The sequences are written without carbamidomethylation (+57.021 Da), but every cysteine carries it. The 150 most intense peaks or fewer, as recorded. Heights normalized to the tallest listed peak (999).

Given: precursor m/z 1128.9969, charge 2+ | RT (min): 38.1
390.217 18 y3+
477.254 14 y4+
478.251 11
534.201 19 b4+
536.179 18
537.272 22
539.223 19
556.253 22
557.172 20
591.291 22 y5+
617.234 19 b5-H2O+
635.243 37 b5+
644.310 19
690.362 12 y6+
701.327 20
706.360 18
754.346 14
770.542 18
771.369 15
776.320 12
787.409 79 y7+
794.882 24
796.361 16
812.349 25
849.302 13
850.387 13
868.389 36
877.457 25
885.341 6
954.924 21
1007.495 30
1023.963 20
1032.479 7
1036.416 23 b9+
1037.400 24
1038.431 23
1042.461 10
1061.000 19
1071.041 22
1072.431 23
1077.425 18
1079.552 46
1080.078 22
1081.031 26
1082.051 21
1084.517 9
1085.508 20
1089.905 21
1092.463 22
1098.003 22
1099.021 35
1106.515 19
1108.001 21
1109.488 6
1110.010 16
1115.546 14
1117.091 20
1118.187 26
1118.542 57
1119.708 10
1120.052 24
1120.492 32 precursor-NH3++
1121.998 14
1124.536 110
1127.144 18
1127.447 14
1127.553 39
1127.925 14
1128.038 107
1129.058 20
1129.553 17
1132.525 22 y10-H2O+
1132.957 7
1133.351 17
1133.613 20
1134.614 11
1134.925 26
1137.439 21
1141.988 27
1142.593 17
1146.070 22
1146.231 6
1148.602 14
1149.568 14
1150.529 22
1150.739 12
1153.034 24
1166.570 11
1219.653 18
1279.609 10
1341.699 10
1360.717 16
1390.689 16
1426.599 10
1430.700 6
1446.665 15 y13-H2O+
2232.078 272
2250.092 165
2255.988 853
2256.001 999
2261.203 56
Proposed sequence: WSEMTTGQDAESFPVNSWGK
P(correct): 0.90
Lower-ranked matches: none in contention
Modifications: none
Theoretical neutral mass: 2255.9793 Da
Matched intensity: 7%
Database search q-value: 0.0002

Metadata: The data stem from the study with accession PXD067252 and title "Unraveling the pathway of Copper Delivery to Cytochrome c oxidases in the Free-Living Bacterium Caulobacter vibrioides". Material from Caulobacter vibrioides NA1000 was analysed. The sample: strain: NA1000; material: whole cells. Enzymatic digestion was performed using trypsin. The measurements were made on timsTOF Pro.